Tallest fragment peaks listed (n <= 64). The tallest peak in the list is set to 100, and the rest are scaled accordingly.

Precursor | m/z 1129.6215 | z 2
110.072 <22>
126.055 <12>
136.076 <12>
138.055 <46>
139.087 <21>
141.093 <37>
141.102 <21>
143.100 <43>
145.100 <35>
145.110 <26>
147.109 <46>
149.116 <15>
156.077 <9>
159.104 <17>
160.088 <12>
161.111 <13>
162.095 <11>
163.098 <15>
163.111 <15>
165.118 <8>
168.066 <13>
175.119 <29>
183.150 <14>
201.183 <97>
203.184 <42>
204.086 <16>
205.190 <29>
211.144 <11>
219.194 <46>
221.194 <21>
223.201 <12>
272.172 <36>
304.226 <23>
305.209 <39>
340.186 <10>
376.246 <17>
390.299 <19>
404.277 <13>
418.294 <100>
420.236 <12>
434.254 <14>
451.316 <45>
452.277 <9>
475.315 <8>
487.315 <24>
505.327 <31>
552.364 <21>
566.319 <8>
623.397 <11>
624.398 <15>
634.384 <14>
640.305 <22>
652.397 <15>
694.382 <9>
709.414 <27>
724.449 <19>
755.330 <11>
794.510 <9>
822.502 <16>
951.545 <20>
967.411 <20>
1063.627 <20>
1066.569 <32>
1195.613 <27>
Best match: [iTRAQ8plex]-LSFGLEDEPLETATK[iTRAQ8plex], firm, 99%
Formula: C87[13C]14H164N22[15N]2O33; Share of listed intensity explained: 35%; Bond coverage: 12 of 14; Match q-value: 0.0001; Source protein: Erlin-2 (ERLIN2, O94905); Precursor neutral mass: 2257.228 Da; Order taken from the database: P9-E11
Peaks accounted for: 451.316 (y1 +K[iTRAQ8plex]); 552.364 (y2 +T); 623.397 (y3 +A); 724.449 (y4 +T); 1063.627 (y7 +PLE); 418.294 (b1 +[iTRAQ8plex]-L); 505.327 (b2 +S); 652.397 (b3 +F); 709.414 (b4 +G); 822.502 (b5 +L); 951.545 (b6 +E); 1066.569 (b7 +D); 1195.613 (b8 +E); 487.315 (b2-H2O); 634.384 (b3-H2O); 390.299 (a1); 624.398 (a3); 794.510 (a5); 340.186 (EPL internal); 305.209 (tag ion)

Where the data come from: The sample was taken from Homo sapiens. Conditions of this sample: material: uterosacral ligament connective tissue. The peptides result from digestion with trypsin. Mass spectrometer used: Q Exactive.